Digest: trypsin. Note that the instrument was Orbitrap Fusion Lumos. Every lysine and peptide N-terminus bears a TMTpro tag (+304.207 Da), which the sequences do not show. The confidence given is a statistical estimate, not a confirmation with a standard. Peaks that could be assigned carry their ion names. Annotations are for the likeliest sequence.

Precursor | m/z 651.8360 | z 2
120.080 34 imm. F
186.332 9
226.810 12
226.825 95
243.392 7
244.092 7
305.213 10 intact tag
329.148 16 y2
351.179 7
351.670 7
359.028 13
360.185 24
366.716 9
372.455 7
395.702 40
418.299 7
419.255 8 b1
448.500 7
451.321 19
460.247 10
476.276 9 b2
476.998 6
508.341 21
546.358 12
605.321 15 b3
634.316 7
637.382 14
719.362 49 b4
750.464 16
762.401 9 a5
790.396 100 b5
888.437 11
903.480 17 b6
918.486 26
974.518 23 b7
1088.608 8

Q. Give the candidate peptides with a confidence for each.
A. NGENALAFY
Probability: 99%

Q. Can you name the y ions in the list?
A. y2.

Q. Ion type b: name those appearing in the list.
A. b1, b2, b3, b4, b5, b6 and b7.

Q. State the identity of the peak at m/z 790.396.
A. The signal at m/z 790.396 is annotated b5: the first 5 residues (NGENA), charge 1+.